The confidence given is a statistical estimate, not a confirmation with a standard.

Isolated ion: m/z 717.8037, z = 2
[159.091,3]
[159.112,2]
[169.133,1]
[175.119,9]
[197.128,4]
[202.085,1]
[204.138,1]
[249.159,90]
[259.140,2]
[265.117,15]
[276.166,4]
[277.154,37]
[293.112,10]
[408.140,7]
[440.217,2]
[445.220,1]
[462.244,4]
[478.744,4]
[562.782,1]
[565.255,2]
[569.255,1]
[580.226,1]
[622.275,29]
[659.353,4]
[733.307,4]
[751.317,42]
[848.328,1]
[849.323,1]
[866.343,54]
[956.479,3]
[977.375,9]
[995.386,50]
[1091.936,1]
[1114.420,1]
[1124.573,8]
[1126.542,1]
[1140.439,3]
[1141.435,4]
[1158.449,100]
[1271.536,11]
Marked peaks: 175.12 -> y(1) | 276.17 -> y(2) | 462.24 -> y(3) | 565.26 -> y(4) | 622.28 -> y(5) | 751.32 -> y(6) | 866.34 -> y(7) | 995.39 -> y(8) | 1158.45 -> y(9) | 1271.54 -> y(10) | 277.15 -> b(2) | 440.22 -> b(3) | 569.26 -> b(4) | 445.22 -> y(3)-NH3 | 733.31 -> y(6)-H2O | 848.33 -> y(7)-H2O | 849.32 -> y(7)-NH3 | 977.38 -> y(8)-H2O | 1140.44 -> y(9)-H2O | 259.14 -> b(2)-H2O | 1141.44 -> b(9)-H2O | 249.16 -> a(2) | 265.12 -> internal-YE-CO | 293.11 -> internal-YE | 408.14 -> internal-YED | 159.09 -> imm. W
ID: YLYEDEGCWTR 99%
PTMs: none | Chemical formula: C64H87N15O21S | Calculated mass: 1433.5922 Da | Bond coverage: 10 of 10 | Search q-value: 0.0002 | Neutral mass: 1433.593 Da | Residues whose order the peaks leave open: none

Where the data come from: Source organism: Rattus norvegicus. The study asks how the activated GLP-1 receptor in pancreatic beta cells links to mitochondrial remodelling. Anti-FLAG co-immunoprecipitates from rat INS-1 832/3 cells stably expressing SNAP/FLAG-tagged human GLP-1R were analysed by label-free LC-MS/MS to define receptor interactors under vehicle versus brief agonist stimulation. Sample details: material: beta cell line (insulinoma cells); extract: anti-FLAG co-immunoprecipitate, on-bead tryptic digest. Proteins were digested with trypsin. MS instrument: Q Exactive | fragmentation: HCD.